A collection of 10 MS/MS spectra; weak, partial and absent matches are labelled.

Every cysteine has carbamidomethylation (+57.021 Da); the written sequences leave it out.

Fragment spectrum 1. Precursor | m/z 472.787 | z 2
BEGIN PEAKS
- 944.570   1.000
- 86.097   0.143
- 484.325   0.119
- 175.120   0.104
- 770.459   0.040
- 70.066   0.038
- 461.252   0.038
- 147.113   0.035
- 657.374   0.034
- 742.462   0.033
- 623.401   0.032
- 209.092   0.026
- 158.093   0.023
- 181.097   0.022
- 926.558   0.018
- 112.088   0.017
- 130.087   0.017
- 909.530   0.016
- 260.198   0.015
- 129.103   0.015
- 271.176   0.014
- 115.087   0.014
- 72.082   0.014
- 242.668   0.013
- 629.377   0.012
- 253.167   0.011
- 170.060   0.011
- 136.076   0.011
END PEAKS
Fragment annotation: {"prec": 944.57, "L/I immonium": 86.10, "y4": 484.33, "y1": 175.12, "b6": 770.46, "P immonium": 70.07, "b3": 461.25, "b5": 657.37, "a6": 742.46, "y5-NH3": 623.40, "y1-NH3": 158.09, "R-NH3 immonium": 112.09, "y2-NH3": 271.18, "V immonium": 72.08, "y4²⁺": 242.67, "a5": 629.38, "Y immonium": 136.08}
Best candidate: [+27.9949]-YLRPVLR (prob. 80%)

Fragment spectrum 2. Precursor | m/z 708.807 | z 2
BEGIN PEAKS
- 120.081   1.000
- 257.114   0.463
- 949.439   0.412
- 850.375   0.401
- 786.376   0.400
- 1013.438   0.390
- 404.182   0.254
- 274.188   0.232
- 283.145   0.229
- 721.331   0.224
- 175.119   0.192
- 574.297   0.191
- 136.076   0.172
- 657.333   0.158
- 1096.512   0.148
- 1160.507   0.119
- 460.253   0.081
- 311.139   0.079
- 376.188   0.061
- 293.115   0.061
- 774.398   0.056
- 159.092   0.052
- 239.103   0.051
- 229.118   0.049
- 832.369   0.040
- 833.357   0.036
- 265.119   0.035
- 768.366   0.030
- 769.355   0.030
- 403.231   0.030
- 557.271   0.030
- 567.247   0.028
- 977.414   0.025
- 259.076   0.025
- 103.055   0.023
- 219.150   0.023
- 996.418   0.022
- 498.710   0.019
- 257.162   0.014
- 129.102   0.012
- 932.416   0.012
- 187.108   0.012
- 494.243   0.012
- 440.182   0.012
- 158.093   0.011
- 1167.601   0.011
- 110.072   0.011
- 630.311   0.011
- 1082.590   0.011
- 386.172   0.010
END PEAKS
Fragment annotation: {"F immonium": 120.08, "b2": 257.11, "y8-CH4SO": 949.44, "y7": 850.38, "y7-CH4SO": 786.38, "y8": 1013.44, "b3": 404.18, "y2": 274.19, "int. FY-CO": 283.15, "y6": 721.33, "y1": 175.12, "y5": 574.30, "Y immonium": 136.08, "y6-CH4SO": 657.33, "y9-CH4SO": 1096.51, "y9": 1160.51, "y4": 460.25, "int. FY": 311.14, "a3": 376.19, "int. YE": 293.12, "b2-H2O": 239.10, "a2": 229.12, "y7-H2O": 832.37, "int. YE-CO": 265.12, "y3": 403.23, "y5-NH3": 557.27, "b4": 567.25, "y8-NH3": 996.42, "y8-NH3²⁺": 498.71, "y2-NH3": 257.16, "int. FYE": 440.18, "y1-NH3": 158.09, "b3-H2O": 386.17}
Best candidate: [+27.9949]-EVFYEM[+15.9949]NGEVR (prob. 85%)

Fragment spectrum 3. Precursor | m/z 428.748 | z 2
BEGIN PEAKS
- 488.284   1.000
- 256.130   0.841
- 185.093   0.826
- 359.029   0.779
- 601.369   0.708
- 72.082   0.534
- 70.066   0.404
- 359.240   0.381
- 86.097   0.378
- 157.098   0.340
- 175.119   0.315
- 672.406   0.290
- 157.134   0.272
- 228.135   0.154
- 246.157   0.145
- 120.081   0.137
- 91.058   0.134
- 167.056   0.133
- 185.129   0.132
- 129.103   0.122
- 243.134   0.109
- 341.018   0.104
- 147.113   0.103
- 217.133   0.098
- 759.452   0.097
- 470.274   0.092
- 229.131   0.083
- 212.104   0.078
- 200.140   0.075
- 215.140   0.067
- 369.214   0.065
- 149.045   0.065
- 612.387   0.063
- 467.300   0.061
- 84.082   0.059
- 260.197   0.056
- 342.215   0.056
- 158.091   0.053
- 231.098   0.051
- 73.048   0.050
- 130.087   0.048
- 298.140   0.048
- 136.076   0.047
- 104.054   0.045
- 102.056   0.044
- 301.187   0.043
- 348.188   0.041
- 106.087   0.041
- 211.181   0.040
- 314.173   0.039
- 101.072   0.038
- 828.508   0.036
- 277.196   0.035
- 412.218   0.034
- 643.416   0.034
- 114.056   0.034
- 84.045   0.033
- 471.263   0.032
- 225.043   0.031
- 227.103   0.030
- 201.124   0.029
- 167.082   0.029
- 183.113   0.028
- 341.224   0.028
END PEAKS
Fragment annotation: {"y4": 488.28, "b3": 256.13, "b2": 185.09, "y5": 601.37, "V immonium": 72.08, "y3": 359.24, "L/I immonium": 86.10, "a2": 157.10, "y1": 175.12, "y6": 672.41, "int. AL-CO": 157.13, "a3": 228.14, "y2": 246.16, "int. AL": 185.13, "int. LE": 243.13, "y4-H2O": 470.27, "y2-NH3": 229.13, "int. LE-CO": 215.14, "b4": 369.21, "y3-NH3": 342.22, "y1-NH3": 158.09, "E immonium": 102.06, "y5²⁺": 301.19, "int. ALE": 314.17, "E-H2O immonium": 84.05, "b2-H2O": 167.08}
Best candidate: [+27.9949]-GVALELAR (prob. 85%)

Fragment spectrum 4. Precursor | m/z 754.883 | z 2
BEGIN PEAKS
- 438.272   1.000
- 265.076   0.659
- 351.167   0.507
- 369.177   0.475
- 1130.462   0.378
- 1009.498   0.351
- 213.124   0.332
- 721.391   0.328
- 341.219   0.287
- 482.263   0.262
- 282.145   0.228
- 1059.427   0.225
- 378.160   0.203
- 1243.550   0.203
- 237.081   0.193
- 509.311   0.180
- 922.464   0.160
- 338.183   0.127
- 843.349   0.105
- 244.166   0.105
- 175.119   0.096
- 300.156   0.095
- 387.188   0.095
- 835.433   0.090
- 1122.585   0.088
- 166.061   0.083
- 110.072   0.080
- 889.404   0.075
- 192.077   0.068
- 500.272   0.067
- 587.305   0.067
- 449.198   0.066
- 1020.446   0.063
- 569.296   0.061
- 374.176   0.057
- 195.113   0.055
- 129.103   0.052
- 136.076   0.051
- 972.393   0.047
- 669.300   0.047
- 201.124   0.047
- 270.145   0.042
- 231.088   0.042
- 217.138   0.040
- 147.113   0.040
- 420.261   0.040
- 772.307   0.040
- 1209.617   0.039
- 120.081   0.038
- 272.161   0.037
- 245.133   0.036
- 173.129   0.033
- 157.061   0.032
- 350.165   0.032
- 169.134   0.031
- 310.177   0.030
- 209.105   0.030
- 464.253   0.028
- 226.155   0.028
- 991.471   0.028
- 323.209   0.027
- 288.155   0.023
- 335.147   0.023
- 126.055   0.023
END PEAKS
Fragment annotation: {"y4": 438.27, "b4-H2O": 369.18, "y10": 1009.50, "b2": 213.12, "y7": 721.39, "y3": 341.22, "b5-H2O": 482.26, "b3-H2O": 282.15, "y5": 509.31, "y9": 922.46, "y2": 244.17, "b3": 300.16, "b4": 387.19, "y8": 835.43, "y11": 1122.59, "b5": 500.27, "b6": 587.31, "b6-H2O": 569.30, "b2-H2O": 195.11, "y1-H2O": 129.10, "int. SL": 201.12, "int. SSL-H2O": 270.15, "y1": 147.11, "y4-H2O": 420.26, "y12": 1209.62, "a3": 272.16, "int. SL-CO": 173.13, "y2-H2O": 226.16, "y3-H2O": 323.21, "int. SSL": 288.16}
Best candidate: [+27.9949]-IASSLSSNPDAPPPK (prob. 85%)

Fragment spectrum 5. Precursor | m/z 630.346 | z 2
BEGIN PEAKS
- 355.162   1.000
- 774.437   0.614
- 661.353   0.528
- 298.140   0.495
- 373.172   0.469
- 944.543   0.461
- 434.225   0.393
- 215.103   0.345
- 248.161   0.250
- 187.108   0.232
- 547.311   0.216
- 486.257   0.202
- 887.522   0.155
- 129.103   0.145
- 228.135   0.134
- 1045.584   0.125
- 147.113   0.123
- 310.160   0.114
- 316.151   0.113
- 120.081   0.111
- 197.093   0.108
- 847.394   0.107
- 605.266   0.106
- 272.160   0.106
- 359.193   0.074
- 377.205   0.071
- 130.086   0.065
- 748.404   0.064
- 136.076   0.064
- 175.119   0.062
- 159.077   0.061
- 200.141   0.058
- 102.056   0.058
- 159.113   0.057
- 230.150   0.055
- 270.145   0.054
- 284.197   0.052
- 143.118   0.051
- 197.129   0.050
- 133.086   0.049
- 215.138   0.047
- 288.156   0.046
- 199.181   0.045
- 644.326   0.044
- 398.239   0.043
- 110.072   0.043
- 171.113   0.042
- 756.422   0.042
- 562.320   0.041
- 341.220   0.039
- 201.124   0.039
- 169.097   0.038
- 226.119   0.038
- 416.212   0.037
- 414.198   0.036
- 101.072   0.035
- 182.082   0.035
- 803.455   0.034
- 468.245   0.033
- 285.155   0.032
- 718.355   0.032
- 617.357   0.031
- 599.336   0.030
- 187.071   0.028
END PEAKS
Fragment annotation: {"b4-H2O": 355.16, "y7": 774.44, "y6": 661.35, "b3-H2O": 298.14, "b4": 373.17, "y9": 944.54, "y4": 434.23, "b2": 215.10, "y2": 248.16, "a2": 187.11, "y5": 547.31, "b5": 486.26, "y8": 887.52, "y1-H2O": 129.10, "int. IN": 228.14, "y10": 1045.58, "y1": 147.11, "b3": 316.15, "b2-H2O": 197.09, "int. TGL": 272.16, "y3-H2O": 359.19, "y3": 377.21, "y1-NH3": 130.09, "int. TG": 159.08, "int. IN-CO": 200.14, "E immonium": 102.06, "y2-H2O": 230.15, "int. GLI": 284.20, "int. GL-CO": 143.12, "a3": 288.16, "y6-NH3": 644.33, "int. GLIN": 398.24, "int. GL": 171.11, "y7-H2O": 756.42, "int. LIN": 341.22, "int. VT": 201.12, "y4-H2O": 416.21, "int. NIGE": 414.20, "b5-H2O": 468.25, "int. NIG": 285.16, "b6": 599.34, "int. GE": 187.07}
Best candidate: [+27.9949]-SVTGLINIGETK (prob. 90%)

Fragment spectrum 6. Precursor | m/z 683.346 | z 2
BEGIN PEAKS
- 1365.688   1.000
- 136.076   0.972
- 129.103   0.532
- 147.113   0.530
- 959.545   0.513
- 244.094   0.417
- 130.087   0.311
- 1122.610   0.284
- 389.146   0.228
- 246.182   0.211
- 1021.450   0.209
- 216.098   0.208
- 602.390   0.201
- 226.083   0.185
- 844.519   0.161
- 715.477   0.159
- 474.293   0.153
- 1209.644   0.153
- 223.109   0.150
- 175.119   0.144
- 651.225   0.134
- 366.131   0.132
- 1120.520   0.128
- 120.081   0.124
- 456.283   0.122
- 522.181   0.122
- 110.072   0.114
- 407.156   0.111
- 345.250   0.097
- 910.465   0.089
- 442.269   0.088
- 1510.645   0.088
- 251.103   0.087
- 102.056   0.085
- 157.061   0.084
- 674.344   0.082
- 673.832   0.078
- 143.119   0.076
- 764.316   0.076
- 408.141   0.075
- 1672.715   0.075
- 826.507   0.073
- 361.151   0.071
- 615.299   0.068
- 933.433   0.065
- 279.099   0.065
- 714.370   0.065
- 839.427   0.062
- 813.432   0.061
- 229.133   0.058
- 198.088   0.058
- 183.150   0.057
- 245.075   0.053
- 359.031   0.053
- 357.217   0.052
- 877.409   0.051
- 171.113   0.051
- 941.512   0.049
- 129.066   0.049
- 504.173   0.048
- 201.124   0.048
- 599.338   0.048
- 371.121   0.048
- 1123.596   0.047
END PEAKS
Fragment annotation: {"prec": 1365.69, "Y immonium": 136.08, "y1-H2O": 129.10, "y1": 147.11, "y8": 959.55, "b3": 244.09, "y1-NH3": 130.09, "y9": 1122.61, "b4-H2O": 389.15, "y2": 246.18, "b9": 1021.45, "a3": 216.10, "y5": 602.39, "b3-H2O": 226.08, "y7": 844.52, "y6": 715.48, "y4": 474.29, "y10": 1209.64, "int. SY-CO": 223.11, "b6": 651.23, "int. SYD": 366.13, "b10": 1120.52, "y4-H2O": 456.28, "b5": 522.18, "b4": 407.16, "y3": 345.25, "int. SY": 251.10, "E immonium": 102.06, "b2": 157.06, "prec-H2O²⁺": 674.34, "b7": 764.32, "int. YDE": 408.14, "y7-H2O": 826.51, "int. YD": 279.10, "int. DE": 245.08, "int. KEV": 357.22, "a2": 129.07, "b5-H2O": 504.17}
Best candidate: [+27.9949]-GASYDEIKEVVK (prob. 90%)

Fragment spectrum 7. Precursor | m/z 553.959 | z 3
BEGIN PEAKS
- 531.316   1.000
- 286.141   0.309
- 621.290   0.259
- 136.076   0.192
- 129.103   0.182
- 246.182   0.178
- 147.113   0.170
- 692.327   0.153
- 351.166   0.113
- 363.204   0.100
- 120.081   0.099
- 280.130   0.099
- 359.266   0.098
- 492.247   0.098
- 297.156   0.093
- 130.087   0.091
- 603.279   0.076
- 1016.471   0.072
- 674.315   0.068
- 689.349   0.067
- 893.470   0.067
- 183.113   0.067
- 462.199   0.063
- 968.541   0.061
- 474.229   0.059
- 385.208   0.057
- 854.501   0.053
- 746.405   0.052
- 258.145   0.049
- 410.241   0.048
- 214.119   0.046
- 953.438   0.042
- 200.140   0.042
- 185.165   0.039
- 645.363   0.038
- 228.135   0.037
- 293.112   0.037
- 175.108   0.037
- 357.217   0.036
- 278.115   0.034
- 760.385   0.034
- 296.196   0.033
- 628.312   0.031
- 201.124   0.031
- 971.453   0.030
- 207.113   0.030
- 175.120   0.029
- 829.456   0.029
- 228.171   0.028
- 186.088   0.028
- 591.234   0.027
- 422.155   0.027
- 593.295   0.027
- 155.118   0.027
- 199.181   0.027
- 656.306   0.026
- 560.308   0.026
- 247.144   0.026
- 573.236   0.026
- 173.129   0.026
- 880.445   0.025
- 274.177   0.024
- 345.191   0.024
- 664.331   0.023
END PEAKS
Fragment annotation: {"y5": 531.32, "int. LGD": 286.14, "b5": 621.29, "Y immonium": 136.08, "y1-H2O": 129.10, "y2": 246.18, "y1": 147.11, "b6": 692.33, "b3": 363.20, "y3": 359.27, "b4": 492.25, "y1-NH3": 130.09, "b5-H2O": 603.28, "b9": 1016.47, "b6-H2O": 674.32, "b2-NH3": 183.11, "y9": 968.54, "int. GDIV": 385.21, "y8": 854.50, "b2": 200.14, "int. YE": 293.11, "y2-H2O": 228.17, "int. AN": 186.09, "int. YEE": 422.16, "a5": 593.30, "b3-H2O": 345.19, "a6": 664.33}
Best candidate: KAYEEAND[-18.0106]LLGDIVK (prob. 85%)

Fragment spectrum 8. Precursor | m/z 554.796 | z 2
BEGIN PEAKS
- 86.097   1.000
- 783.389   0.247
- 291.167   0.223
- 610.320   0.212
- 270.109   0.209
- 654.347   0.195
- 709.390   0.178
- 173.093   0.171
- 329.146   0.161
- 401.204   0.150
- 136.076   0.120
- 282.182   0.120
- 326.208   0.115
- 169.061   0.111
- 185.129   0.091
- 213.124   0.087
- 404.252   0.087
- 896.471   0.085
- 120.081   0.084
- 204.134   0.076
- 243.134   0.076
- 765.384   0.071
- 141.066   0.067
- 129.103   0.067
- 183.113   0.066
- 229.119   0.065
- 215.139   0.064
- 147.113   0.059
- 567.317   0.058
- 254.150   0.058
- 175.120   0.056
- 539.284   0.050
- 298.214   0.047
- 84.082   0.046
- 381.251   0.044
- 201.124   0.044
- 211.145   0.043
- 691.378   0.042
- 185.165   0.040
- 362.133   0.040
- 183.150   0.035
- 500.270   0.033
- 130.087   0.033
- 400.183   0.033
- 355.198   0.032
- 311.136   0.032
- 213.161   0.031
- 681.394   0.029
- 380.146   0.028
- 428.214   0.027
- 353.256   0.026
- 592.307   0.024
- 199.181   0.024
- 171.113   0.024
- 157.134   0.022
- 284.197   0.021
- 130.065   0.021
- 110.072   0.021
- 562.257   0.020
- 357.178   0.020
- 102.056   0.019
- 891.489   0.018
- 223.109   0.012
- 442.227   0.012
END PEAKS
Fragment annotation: {"L/I immonium": 86.10, "y7": 783.39, "y3": 291.17, "y6": 654.35, "Y immonium": 136.08, "b3": 326.21, "a2": 185.13, "b2": 213.12, "y4": 404.25, "y8": 896.47, "y2": 204.13, "int. IE": 243.13, "y7-H2O": 765.38, "y1-H2O": 129.10, "int. LS-H2O": 183.11, "int. IE-CO": 215.14, "y1": 147.11, "y5": 567.32, "a3": 298.21, "K-NH3 immonium": 84.08, "int. LS": 201.12, "int. ESY-H2O": 362.13, "y1-NH3": 130.09, "int. ESY": 380.15, "E immonium": 102.06}
Best candidate: [+27.9949]-AIIESYLSGK (prob. 85%)

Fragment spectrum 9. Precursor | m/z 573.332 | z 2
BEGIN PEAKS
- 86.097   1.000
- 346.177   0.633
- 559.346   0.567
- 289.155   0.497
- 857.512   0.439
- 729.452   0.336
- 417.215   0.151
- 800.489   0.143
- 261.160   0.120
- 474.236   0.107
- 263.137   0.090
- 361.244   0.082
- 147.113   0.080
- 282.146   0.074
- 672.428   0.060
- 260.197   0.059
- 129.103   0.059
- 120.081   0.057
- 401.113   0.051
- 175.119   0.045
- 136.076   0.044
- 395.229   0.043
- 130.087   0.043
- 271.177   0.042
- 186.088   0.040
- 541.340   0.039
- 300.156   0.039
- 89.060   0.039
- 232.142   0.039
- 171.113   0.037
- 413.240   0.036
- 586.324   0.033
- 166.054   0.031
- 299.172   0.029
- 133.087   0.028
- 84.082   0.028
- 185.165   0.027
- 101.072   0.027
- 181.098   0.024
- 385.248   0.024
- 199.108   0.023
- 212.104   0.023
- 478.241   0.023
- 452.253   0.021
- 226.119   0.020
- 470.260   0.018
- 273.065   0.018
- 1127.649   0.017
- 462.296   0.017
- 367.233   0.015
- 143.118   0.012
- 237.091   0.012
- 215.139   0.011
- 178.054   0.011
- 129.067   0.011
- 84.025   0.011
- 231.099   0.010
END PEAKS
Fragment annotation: {"L/I immonium": 86.10, "b3": 346.18, "y5": 559.35, "b2": 289.16, "y9": 857.51, "y7": 729.45, "b4": 417.22, "y8": 800.49, "a2": 261.16, "b5": 474.24, "y3": 361.24, "y1": 147.11, "int. PTT-H2O": 282.15, "y6": 672.43, "y2": 260.20, "y1-H2O": 129.10, "F immonium": 120.08, "y1-NH3": 130.09, "int. GAG": 186.09, "y5-H2O": 541.34, "int. PTT": 300.16, "int. IG": 171.11, "int. LPTT": 413.24, "int. IGAG": 299.17, "K-NH3 immonium": 84.08, "int. GA-CO": 101.07, "int. PT-H2O": 181.10, "int. PT": 199.11, "y4": 462.30, "int. IG-CO": 143.12, "int. TL": 215.14, "int. GA": 129.07}
Best candidate: [+27.9949]-FIGAGLPTTLK (prob. 90%)

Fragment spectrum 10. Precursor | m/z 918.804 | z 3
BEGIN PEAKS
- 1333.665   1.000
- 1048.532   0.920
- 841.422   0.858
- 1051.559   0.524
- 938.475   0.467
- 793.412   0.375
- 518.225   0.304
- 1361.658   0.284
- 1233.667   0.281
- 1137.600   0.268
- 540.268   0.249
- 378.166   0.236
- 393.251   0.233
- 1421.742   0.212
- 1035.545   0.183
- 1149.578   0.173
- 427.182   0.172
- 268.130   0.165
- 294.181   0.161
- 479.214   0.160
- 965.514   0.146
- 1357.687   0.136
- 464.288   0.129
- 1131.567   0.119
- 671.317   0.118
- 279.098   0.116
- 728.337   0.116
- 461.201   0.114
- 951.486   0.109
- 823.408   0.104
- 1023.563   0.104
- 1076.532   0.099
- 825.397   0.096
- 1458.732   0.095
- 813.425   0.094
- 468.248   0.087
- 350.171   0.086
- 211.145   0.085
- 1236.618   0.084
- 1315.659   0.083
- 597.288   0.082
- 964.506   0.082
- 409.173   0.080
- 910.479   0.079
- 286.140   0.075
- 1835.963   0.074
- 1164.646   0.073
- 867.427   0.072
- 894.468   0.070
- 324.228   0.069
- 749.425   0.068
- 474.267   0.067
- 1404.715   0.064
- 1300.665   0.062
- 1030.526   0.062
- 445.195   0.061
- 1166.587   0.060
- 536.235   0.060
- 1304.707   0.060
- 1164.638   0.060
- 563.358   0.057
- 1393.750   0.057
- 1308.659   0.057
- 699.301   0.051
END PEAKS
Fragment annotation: none
Best candidate: not identified

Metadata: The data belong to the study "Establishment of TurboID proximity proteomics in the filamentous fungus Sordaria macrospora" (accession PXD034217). Sample source (organism): Sordaria macrospora. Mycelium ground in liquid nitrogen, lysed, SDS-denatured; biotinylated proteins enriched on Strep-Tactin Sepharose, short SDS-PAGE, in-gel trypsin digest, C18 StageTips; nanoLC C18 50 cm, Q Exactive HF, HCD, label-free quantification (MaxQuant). Recorded for this sample: material: mycelium; medium: Sordaria Westergaard's medium with 50 nM biotin and 40 mg/L arginine; time: 4 days growth; treatment: biotin boost 10 µM, 30 min; extract: biotin affinity purification (Strep-Tactin). The sample was digested using trypsin. Spectra were acquired on Q Exactive HF. Fragment m/z values are singly charged equivalents where a charge could be assigned, and as recorded otherwise.